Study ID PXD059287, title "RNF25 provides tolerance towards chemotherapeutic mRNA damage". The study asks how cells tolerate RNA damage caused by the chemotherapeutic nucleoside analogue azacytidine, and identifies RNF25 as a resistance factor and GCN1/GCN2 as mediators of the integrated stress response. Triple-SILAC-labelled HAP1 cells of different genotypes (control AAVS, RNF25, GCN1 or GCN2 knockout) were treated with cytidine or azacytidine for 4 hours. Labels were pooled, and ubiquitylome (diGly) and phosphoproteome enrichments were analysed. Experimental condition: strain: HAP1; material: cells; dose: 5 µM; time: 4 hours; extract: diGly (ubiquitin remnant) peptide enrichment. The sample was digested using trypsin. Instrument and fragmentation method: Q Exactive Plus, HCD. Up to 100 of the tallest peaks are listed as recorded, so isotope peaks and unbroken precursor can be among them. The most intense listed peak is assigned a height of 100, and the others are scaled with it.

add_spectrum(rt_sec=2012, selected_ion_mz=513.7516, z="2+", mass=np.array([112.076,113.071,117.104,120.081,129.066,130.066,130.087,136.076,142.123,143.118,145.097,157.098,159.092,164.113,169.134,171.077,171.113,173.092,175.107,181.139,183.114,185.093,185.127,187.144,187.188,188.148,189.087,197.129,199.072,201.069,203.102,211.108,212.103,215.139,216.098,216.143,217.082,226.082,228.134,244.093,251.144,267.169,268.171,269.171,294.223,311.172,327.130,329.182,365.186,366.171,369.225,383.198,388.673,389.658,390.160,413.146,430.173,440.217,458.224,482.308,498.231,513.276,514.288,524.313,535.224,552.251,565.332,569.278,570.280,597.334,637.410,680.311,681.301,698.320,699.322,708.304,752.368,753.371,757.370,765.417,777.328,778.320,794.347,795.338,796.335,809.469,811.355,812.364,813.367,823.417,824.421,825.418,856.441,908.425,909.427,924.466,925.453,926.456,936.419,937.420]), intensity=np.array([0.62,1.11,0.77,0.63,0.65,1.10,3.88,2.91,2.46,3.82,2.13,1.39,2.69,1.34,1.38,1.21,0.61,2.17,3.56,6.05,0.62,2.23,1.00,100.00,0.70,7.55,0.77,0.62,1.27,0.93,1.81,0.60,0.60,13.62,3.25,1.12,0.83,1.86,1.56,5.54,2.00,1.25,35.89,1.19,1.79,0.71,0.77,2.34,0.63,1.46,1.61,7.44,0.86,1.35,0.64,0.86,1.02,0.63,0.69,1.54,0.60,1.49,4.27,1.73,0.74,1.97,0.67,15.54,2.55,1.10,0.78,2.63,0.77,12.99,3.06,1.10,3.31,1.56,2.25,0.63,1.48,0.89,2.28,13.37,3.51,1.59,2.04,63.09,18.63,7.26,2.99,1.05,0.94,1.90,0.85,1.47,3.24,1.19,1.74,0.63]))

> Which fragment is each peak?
[(159.092, "imm W"), (164.113, "y1-NH3"), (181.139, "y1"), (187.144, "a2"), (188.148, "a2 isotope"), (197.129, "b2-H2O"), (215.139, "b2"), (216.098, "internal-NE-CO"), (216.143, "b2 isotope"), (226.082, "internal-NE-H2O"), (228.134, "internal-LN"), (244.093, "internal-NE"), (251.144, "y2-NH3"), (268.171, "y2"), (311.172, "b3-H2O"), (329.182, "b3"), (365.186, "y3-H2O"), (366.171, "y3-NH3"), (383.198, "y3"), (430.173, "internal-NEW"), (440.217, "b4-H2O"), (458.224, "b4"), (552.251, "y4-NH3"), (569.278, "y4"), (570.280, "y4 isotope"), (680.311, "y5-H2O"), (681.301, "y5-NH3"), (698.320, "y5"), (699.322, "y5 isotope"), (794.347, "y6-H2O"), (795.338, "y6-NH3"), (796.335, "y6-NH3 isotope"), (812.364, "y6"), (813.367, "y6 isotope"), (908.425, "y7-NH3"), (909.427, "y7-NH3 isotope"), (925.453, "y7"), (926.456, "y7 isotope")]

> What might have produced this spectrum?
1. TLNEWDSR[Label:13C(6)], probability 0.99

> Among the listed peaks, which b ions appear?
b2, b3 and b4.

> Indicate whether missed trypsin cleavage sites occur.
No missed cleavages.